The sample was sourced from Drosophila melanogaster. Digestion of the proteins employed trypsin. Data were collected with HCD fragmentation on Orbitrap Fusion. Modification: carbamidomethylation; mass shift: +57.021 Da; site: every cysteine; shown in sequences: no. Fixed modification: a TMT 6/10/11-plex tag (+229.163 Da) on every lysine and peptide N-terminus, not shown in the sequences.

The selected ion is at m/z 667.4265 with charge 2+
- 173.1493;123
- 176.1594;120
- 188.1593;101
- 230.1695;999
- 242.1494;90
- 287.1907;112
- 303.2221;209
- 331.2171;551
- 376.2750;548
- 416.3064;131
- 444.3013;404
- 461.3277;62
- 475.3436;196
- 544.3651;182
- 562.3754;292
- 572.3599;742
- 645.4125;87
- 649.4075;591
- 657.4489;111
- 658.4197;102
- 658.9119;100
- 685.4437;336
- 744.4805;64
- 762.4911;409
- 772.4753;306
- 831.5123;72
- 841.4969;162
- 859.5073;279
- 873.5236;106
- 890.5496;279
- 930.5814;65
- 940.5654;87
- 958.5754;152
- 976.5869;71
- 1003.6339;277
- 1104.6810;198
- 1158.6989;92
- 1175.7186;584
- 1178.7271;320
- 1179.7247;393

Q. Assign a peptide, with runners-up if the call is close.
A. TLQLSSVK (confidence 99%)

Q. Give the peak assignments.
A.
m/z 230.1695: intact tag
m/z 242.1494: LQ internal
m/z 303.2221: a1
m/z 331.2171: b1
m/z 376.2750: y1
m/z 416.3064: a2
m/z 444.3013: b2
m/z 475.3436: y2
m/z 544.3651: a3
m/z 562.3754: y3
m/z 572.3599: b3
m/z 649.4075: y4
m/z 657.4489: a4
m/z 658.4197: precursor-H2O++
m/z 658.9119: precursor-NH3++
m/z 685.4437: b4
m/z 744.4805: y5-H2O
m/z 762.4911: y5
m/z 772.4753: b5
m/z 831.5123: a6
m/z 841.4969: b6-H2O
m/z 859.5073: b6
m/z 873.5236: y6-NH3
m/z 890.5496: y6
m/z 930.5814: a7
m/z 940.5654: b7-H2O
m/z 958.5754: b7
m/z 1003.6339: y7

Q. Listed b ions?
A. b1, b2, b3, b4, b5, b6 and b7.

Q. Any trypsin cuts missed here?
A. None.

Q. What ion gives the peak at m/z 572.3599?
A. At m/z 572.3599 the ion is b3, which denotes the first 3 residues (TLQ), charge 1+.

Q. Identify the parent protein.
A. Apolipophorins (apolpp, Q9V496), residues 91 to 98; number of other genes with the same peptide: 1.